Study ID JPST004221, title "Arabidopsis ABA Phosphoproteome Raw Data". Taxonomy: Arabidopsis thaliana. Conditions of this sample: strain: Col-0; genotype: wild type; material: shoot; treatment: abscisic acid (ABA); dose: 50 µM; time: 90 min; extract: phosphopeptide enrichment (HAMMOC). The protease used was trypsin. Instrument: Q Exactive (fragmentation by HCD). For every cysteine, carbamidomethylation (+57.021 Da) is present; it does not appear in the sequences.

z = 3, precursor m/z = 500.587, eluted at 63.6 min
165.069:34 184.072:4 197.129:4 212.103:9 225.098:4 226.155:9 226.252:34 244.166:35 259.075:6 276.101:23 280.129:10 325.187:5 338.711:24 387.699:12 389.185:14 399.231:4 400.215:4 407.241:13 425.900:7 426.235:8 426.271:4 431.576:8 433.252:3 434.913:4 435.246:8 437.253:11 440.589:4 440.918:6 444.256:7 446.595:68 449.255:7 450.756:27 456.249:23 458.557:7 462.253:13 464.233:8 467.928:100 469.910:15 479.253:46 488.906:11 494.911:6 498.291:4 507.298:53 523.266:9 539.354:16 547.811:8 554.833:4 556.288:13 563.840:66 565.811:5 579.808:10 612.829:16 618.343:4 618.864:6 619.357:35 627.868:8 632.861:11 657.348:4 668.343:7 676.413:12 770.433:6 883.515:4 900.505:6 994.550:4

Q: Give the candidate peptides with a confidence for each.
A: M[+15.9949]QLLSHHLS[+79.9663]LPK, 99%

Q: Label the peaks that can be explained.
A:
b2-CH4SO 212.103
internal SH 225.098
y2-H2O 226.155
y2 244.166
b2-NH3 259.075
b2 276.101
b3-CH4SO 325.187
y6-H3PO4++ 338.711
y6++ 387.699
b3 389.185
y7-H3PO4++ 407.241
y4-H3PO4 426.271
y8-H3PO4++ 450.756
prec-H3PO4+++ 467.928
prec-CH4SO+++ 479.253
prec-NH3+++ 494.911
y9-H3PO4++ 507.298
b9-H3PO4++ 523.266
y5-H3PO4 539.354
y9++ 556.288
y10-H3PO4++ 563.840
b10-H3PO4++ 579.808
y10++ 612.829
y11-H3PO4++ 627.868
y11-NH3++ 668.343
y6-H3PO4 676.413
y8-H3PO4 900.505

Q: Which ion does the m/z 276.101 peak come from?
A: The peak at m/z 276.101 belongs to b2, i.e. the first 2 residues (MQ), charge 1+.

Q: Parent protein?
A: Transcription factor bHLH130 (BHLH130, Q66GR3), residues 243 to 254 (other genes whose proteins hold it: 2).

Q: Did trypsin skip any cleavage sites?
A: No, none.

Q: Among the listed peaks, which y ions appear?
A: y2, y6, y9 and y10.